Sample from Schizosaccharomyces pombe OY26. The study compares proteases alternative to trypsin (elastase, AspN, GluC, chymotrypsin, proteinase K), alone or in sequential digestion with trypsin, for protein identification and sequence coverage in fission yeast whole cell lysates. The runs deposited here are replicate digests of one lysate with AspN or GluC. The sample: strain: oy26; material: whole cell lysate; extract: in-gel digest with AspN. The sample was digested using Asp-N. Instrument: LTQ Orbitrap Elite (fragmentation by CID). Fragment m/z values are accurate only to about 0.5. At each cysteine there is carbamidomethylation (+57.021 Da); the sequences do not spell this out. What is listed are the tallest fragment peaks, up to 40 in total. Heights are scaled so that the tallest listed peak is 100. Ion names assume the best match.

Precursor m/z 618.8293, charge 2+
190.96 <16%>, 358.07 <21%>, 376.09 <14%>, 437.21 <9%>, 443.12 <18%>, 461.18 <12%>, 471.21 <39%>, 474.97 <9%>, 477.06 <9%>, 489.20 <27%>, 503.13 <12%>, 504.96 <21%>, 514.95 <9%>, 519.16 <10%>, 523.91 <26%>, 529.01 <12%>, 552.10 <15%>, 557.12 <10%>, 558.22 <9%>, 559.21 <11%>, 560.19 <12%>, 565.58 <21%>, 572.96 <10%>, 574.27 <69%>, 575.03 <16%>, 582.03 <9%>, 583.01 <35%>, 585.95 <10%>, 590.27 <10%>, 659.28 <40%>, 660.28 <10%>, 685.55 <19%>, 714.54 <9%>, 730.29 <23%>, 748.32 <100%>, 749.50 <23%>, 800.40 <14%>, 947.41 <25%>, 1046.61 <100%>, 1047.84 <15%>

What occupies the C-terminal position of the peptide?
A, that is, alanine.

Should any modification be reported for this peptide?
No, none to report.

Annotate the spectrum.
{"y2": 190.96, "b3-H2O": 358.07, "b3": 376.09, "y4": 437.21, "a4": 461.18, "b4-H2O": 471.21, "b4": 489.20, "y5": 552.10, "y7-H2O": 730.29, "y7": 748.32, "y7+i": 749.50, "b7": 800.40, "b8": 947.41, "b9": 1046.61}

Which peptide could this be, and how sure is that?
EVFLPVDFVTA
Assignment confidence: secure, 99%

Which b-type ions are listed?
b3, b4, b7, b8 and b9.

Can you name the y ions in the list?
y2, y4, y5 and y7.

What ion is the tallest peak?
For m/z 748.32, the assignment is y7: the last 7 residues (PVDFVTA), charge 1+.